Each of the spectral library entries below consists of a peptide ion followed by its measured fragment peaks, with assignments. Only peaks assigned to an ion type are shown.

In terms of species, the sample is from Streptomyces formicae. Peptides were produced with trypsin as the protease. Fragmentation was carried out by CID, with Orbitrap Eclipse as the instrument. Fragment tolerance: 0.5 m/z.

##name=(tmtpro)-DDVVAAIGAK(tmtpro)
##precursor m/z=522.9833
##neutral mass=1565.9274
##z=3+
|m/z (Th)|Intensity|ion|
|---|---|---|
|346.73|0.04|y4^2|
|382.19|0.03|y5^2|
|402.74|0.20|b5^2|
|438.21|0.59|b6^2|
|451.36|0.41|y1|
|452.33|0.05|y1 isotope|
|494.77|1.00|b7^2|
|558.78|0.48|b9^2|
|579.35|0.54|y3|
|692.45|0.03|y4|
|733.39|0.04|b4|
|804.37|0.04|b5|
|805.38|0.02|b5 isotope|
|817.49|0.06|y6-NH3|
|818.52|0.01|y6-NH3 isotope|
|875.47|0.16|b6|
|876.47|0.02|b6 isotope|
Match confidence: 0.99

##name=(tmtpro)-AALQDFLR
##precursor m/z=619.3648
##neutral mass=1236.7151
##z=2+
|m/z (Th)|Intensity|ion|
|---|---|---|
|271.20|0.03|y2-NH3|
|348.20|0.02|a1|
|376.25|0.11|b1|
|418.27|0.03|y3-NH3|
|435.29|0.86|y3|
|436.28|0.06|y3 isotope|
|447.34|0.10|b2|
|533.36|0.02|y4-NH3|
|550.31|0.03|y4|
|560.42|0.13|b3|
|610.38|0.09|parent-H2O^2|
|678.44|0.03|y5|
|688.47|0.08|b4|
|791.52|0.05|y6|
|803.47|1.00|b5|
|804.45|0.07|b5 isotope|
|862.56|0.17|y7|
|933.59|0.04|b6-NH3|
|950.57|0.15|b6|
|1063.62|0.20|b7|
|1064.61|0.03|b7 isotope|
Match confidence: 0.99

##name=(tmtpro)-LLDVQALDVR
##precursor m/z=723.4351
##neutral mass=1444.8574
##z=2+
|m/z (Th)|Intensity|ion|
|---|---|---|
|274.14|0.38|y2|
|390.31|0.03|a1|
|418.33|0.11|b1|
|531.41|0.06|b2|
|646.42|0.35|b3|
|714.45|0.12|parent-H2O^2|
|745.37|0.03|b4|
|800.44|0.32|y7|
|801.39|0.06|y7 isotope|
|873.54|0.05|b5|
|915.50|0.07|y8|
|944.47|0.06|b6|
|1028.60|0.17|y9|
|1057.59|0.05|b7|
|1172.68|1.00|b8|
|1271.70|0.06|b9|
Match confidence: 0.99

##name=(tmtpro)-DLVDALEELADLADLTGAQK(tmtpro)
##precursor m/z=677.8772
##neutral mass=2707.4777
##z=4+
|m/z (Th)|Intensity|ion|
|---|---|---|
|290.13|0.07|y2^2|
|354.14|0.08|y4^2|
|404.73|0.10|y5^2|
|451.33|0.57|y1|
|518.83|0.23|y7^2|
|530.83|0.36|b7^2|
|554.26|0.40|y8^2|
|579.36|0.37|y2|
|595.33|1.00|b8^2|
|610.89|0.18|y9^2|
|651.87|0.64|b9^2|
|668.30|0.33|y10^2|
|687.37|0.14|b10^2|
|703.86|0.40|y11^2|
|707.43|0.17|y4|
|744.85|0.17|b11^2|
|747.39|0.07|b4|
|760.45|0.17|y12^2|
|801.38|0.35|b12^2|
|818.44|0.27|b5|
|824.90|0.12|y13^2|
|836.93|0.31|b13^2|
|889.34|0.14|y14^2|
|931.56|0.23|b6|
|950.92|0.07|b15^2|
|1001.52|0.13|b16^2|
|1060.51|0.07|b7|
|1065.48|0.09|b18^2|
Match confidence: 0.99